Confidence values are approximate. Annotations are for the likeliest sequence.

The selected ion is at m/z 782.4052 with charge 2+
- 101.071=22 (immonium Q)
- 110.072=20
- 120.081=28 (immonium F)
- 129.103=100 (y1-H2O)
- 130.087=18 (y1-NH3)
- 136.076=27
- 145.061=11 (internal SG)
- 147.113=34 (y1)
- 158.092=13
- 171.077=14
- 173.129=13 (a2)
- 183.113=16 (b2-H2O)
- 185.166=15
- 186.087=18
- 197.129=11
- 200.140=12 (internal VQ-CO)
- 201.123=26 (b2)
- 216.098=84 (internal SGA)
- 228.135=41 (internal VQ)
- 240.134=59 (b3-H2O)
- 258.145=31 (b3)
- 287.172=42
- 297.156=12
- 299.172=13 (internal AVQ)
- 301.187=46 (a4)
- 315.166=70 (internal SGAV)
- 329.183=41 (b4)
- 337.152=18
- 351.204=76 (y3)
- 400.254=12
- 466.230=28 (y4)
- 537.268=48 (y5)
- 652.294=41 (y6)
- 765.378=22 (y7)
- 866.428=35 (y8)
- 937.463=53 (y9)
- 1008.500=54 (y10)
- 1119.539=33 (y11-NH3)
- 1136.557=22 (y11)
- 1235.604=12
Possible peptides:
* ISGAVQAATIDADGFK (prob. 0.99)
Mods: none
Elemental formula: C68H110N18O24
Calculated mass: 1562.7940 Da
Precursor mass error: +1.2 ppm
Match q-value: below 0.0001
From protein: Long-chain-fatty-acid-CoA ligase 1 (NCU01654, Q7RWZ6)
Organism: Neurospora crassa
Observed mass: 1562.796 Da
Stretches of unproven order: I1-S2, G14-F15

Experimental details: Sample species: Neurospora crassa. Sample details: strain: FGSC 2489; genotype: wild type; medium: Vogel's salts, pre-grown on 2% sucrose; treatment: D-galacturonic acid + L-rhamnose; dose: 1 mM each; time: 2 minute. Protease used: trypsin. The experiment used Q Exactive as its mass spectrometer.